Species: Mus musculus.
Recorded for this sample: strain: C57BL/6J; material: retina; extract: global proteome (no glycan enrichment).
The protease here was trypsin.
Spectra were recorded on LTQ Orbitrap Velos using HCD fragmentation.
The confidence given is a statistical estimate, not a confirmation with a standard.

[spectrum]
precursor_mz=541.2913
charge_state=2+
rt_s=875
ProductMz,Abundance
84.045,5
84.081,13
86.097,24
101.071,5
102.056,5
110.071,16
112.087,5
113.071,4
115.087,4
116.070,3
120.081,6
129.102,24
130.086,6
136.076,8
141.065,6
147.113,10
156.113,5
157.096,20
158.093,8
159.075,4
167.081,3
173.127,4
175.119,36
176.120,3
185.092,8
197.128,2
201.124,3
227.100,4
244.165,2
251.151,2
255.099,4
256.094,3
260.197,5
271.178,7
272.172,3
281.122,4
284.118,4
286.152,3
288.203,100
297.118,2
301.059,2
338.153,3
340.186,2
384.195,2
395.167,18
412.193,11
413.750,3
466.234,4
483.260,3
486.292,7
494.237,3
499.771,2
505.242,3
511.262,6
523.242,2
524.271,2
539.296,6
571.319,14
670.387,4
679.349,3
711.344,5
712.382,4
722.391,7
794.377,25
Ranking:
1. [+26.0157]-GGDRVPADLR (confidence 80%)
2. [+26.0157]-GGDRVPADIR (confidence 5%)
Measured neutral mass: 1080.568 Da
Labelled peaks for the leading candidate:
y1: 175.119
y2: 288.203
y5: 571.319
y6: 670.387
y7(2+): 413.750
y9(2+): 499.771
b1: 84.045
b2: 141.065
b3: 256.094
b4: 412.193
b5: 511.262
b7: 679.349
b8: 794.377
y1-NH3: 158.093
y2-NH3: 271.178
b4-NH3: 395.167
b5-NH3: 494.237
a2: 113.071
internal-VP: 197.128
immonium L/I: 86.097
immonium R-NH3: 112.087